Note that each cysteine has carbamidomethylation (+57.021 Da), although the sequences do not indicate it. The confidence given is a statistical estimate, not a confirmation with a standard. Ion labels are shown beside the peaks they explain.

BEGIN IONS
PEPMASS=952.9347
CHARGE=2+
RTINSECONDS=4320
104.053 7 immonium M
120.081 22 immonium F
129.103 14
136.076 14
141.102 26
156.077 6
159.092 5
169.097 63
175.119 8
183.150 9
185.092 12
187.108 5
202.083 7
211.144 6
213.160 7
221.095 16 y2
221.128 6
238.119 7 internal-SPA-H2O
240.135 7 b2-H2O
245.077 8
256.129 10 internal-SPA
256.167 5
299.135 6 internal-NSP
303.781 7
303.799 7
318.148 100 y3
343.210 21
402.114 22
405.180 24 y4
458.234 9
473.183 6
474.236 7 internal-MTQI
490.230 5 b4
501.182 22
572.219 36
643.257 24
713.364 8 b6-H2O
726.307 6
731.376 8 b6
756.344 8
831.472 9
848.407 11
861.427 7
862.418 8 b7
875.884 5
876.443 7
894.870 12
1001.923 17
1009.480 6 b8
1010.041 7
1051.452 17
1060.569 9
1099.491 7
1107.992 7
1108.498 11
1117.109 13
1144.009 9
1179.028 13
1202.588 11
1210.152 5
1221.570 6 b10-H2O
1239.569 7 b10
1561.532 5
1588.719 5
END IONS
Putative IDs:
  EKMTQIMFETFNSPAM, 99%
Mods: none
Molecular formula: C83H129N19O26S3
Theoretical neutral mass: 1903.8518 Da
Precursor error: +1.6 ppm
Explained intensity: 31%
Bonds covered: 8 of 15
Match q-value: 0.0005

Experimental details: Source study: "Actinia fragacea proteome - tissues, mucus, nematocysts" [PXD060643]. Source organism: Actinia fragacea. Sample conditions: extract: SDT buffer protein extract, trypsin digest. Proteolysis was carried out with trypsin. Instrument = Q Exactive HF; fragmentation = HCD.